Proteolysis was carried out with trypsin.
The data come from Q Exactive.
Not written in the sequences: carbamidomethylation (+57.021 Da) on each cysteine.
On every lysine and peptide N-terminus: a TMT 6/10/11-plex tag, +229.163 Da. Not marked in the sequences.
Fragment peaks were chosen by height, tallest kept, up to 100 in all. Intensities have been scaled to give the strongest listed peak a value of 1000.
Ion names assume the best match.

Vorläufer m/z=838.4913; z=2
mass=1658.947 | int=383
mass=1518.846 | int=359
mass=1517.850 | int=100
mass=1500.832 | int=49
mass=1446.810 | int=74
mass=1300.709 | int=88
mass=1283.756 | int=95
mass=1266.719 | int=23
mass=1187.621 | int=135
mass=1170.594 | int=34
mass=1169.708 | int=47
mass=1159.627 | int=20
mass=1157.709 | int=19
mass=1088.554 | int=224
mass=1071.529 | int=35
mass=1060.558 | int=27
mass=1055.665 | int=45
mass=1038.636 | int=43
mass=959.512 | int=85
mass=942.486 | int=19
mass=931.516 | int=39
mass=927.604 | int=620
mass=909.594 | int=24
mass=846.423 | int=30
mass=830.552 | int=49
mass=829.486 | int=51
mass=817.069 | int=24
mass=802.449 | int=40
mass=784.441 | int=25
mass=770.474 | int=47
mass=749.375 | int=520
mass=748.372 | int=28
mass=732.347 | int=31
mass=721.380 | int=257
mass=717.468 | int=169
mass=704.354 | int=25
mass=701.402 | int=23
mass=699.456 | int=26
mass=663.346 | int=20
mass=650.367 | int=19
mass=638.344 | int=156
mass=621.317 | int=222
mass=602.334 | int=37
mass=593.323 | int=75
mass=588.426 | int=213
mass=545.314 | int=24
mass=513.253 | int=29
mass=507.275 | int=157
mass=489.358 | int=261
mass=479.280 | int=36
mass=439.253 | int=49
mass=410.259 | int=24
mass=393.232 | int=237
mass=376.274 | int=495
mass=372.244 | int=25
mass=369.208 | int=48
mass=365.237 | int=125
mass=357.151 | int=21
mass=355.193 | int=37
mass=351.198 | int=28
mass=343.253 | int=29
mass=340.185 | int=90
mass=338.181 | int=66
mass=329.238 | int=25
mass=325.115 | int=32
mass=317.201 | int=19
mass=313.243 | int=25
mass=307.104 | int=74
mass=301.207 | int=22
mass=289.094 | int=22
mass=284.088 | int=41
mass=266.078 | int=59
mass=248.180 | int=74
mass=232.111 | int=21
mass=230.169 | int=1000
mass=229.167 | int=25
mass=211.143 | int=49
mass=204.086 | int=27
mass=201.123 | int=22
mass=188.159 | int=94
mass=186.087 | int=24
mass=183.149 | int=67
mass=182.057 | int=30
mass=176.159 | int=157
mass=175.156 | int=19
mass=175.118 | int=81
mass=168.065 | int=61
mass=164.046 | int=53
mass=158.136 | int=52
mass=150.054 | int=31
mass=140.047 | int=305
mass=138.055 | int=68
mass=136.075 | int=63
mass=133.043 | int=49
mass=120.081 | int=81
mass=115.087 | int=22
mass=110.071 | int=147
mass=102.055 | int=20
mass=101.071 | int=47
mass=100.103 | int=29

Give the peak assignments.
376.274 (y1 +K), 489.358 (y2 +L), 588.426 (y3 +V), 717.468 (y4 +E), 830.552 (y5 +I), 927.604 (y6 +P), 1055.665 (y7 +Q), 1169.708 (y8 +N), 1283.756 (y9 +N), 393.232 (b1 +Y), 507.275 (b2 +N), 621.317 (b3 +N), 749.375 (b4 +Q), 846.423 (b5 +P), 959.512 (b6 +I), 1088.554 (b7 +E), 1187.621 (b8 +V), 1300.709 (b9 +L), 699.456 (y4-H2O), 909.594 (y6-H2O), 1038.636 (y7-NH3), 1266.719 (y9-NH3), 732.347 (b4-NH3), 942.486 (b6-NH3), 1071.529 (b7-NH3), 1170.594 (b8-NH3), 365.237 (a1), 479.280 (a2), 593.323 (a3), 721.380 (a4), 931.516 (a6), 1060.558 (a7), 1159.627 (a8), 829.486 (precursor-H2O²⁺), 183.149 (int. PI-CO), 211.143 (int. PI), 340.185 (int. PIE), 357.151 (int. NNQ), 439.253 (int. PIEV), 101.071 (Imm-Q), 102.055 (Imm-E), 136.075 (Imm-Y), 230.169 (whole tag)

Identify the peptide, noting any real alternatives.
YNNQPIEVLK (confidence 0.99)

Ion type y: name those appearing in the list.
y1, y2, y3, y4, y5, y6, y7, y8 and y9.